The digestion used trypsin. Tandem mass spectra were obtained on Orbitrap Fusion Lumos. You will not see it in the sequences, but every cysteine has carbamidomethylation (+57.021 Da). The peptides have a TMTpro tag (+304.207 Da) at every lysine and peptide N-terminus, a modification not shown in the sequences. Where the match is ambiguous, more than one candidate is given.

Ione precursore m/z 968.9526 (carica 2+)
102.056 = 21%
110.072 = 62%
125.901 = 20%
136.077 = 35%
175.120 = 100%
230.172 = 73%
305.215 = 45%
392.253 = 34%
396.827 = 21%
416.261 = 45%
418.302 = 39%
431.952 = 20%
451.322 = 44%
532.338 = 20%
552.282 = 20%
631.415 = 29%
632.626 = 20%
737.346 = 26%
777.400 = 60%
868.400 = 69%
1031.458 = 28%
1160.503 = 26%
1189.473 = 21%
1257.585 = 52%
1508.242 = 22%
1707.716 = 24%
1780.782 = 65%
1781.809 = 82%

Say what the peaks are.
102.056 -> imm. E; 136.077 -> imm. Y; 175.120 -> y1; 305.215 -> intact tag; 392.253 -> b1; 416.261 -> y3; 552.282 -> b2; 737.346 -> b4; 777.400 -> y6; 868.400 -> b5; 1031.458 -> b6; 1160.503 -> b7; 1257.585 -> y10

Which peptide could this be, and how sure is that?
SCQGMYETMEQLR, probability 99%

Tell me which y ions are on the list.
y1, y3, y6 and y10.

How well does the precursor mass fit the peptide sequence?
Compared with the calculated m/z (968.9479), the error amounts to +4.8 ppm.

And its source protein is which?
TBC1 domain family member 10B (Tbc1d10b, Q8BHL3), residues 558 to 570.